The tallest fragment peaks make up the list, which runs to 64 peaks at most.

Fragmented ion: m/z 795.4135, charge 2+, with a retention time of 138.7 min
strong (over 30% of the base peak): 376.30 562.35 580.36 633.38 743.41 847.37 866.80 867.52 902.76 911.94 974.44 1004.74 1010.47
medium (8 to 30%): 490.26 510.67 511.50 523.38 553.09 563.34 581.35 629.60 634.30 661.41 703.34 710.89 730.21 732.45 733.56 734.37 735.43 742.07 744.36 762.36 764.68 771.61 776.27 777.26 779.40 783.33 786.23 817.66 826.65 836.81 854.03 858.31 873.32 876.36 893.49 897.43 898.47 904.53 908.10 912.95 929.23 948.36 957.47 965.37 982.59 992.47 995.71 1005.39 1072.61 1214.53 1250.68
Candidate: IAFWDDVYGFK(+229.16) - very strong
Molecular formula: C76[13C]4H109N14[15N]O19; Theoretical neutral mass: 1588.8129 Da; Precursor mass error: -0.3 ppm; Explained intensity: 41%; Bond coverage: 7 of 10; From protein: Protein arginine N-methyltransferase 3 (PRMT3, O60678); Location: 380-390; Taxon: Homo sapiens; Measured neutral mass: 1588.812 Da
Identified fragments: y1 376.30, y2 523.38, y3 580.36, y4 743.41, y6 957.47, y7 1072.61, y9 2+ 703.34, b5 633.38, b7 847.37, b8 1010.47, b10 1214.53, y3-H2O 562.35, b8-H2O 992.47, a4 490.26, y3 isotope 581.35, b5 isotope 634.30, y4 isotope 744.36

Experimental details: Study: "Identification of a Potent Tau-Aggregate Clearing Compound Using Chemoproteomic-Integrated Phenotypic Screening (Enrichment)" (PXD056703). The sample material stems from Homo sapiens. Chemoproteomic target identification for a tau-aggregate clearing compound: SH-SY5Y cells were treated with photoaffinity/alkyne probe compounds with or without excess competitor compound, and probe-labelled proteins were enriched and quantified by TMT multiplexing. The study aims to find the protein targets (e.g. ER thioredoxin-domain proteins) that mediate tau aggregate clearance. Experimental condition: strain: SH-SY5Y; material: cell lysate; extract: streptavidin enrichment of probe-labelled proteins. Digestion enzyme: trypsin. For these measurements the instrument was Orbitrap Fusion Lumos and fragmentation was done by CID. The fragment scans are low resolution (about ±0.5 m/z).